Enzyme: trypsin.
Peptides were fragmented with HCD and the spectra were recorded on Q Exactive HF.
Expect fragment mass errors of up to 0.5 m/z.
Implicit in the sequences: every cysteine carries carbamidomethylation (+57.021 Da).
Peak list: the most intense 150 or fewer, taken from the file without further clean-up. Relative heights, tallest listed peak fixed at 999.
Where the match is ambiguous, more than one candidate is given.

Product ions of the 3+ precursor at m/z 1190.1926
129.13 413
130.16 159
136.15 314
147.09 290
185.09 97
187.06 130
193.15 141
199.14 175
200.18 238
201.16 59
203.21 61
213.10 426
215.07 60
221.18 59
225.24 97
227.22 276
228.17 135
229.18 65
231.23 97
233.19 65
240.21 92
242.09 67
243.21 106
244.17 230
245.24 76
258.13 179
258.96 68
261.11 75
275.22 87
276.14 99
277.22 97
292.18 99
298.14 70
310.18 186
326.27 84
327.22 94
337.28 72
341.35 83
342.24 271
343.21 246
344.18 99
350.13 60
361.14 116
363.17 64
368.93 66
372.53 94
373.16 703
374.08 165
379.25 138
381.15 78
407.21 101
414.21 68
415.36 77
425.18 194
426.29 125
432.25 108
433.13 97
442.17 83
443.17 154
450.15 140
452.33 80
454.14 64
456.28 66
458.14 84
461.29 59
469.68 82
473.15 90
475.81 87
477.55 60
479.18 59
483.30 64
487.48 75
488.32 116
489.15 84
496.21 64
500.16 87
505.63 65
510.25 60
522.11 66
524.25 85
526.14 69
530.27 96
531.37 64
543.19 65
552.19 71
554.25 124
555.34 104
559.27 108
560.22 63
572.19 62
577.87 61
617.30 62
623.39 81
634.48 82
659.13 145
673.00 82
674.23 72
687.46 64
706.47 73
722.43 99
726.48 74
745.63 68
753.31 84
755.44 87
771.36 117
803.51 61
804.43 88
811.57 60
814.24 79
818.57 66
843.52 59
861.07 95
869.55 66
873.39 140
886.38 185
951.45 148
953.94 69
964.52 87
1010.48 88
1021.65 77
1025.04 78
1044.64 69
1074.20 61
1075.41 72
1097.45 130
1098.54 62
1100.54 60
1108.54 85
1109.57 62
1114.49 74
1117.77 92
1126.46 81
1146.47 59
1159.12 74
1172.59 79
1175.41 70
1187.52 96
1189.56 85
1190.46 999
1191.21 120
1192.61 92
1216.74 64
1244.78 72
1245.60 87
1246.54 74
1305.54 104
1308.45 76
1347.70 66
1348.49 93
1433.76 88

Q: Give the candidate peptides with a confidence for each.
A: [+42.0106]-GLETEKADVQLFMDDDSYSHHSGLEYADPEK (0.99)

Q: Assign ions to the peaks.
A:
129.13 → y1-H2O
136.15 → immonium Y
147.09 → y1
185.09 → a2
213.10 → b2
258.13 → y2-H2O
276.14 → y2
342.24 → b3
373.16 → y3
374.08 → y3 isotope
425.18 → b4-H2O
443.17 → b4
554.25 → b5-H2O
559.27 → y5
572.19 → b5
687.46 → b12(2+)
753.31 → b7-H2O or b13(2+)
771.36 → b7
886.38 → b8
964.52 → y8
1108.54 → y10
1109.57 → y10 isotope
1245.60 → y11
1246.54 → y11 isotope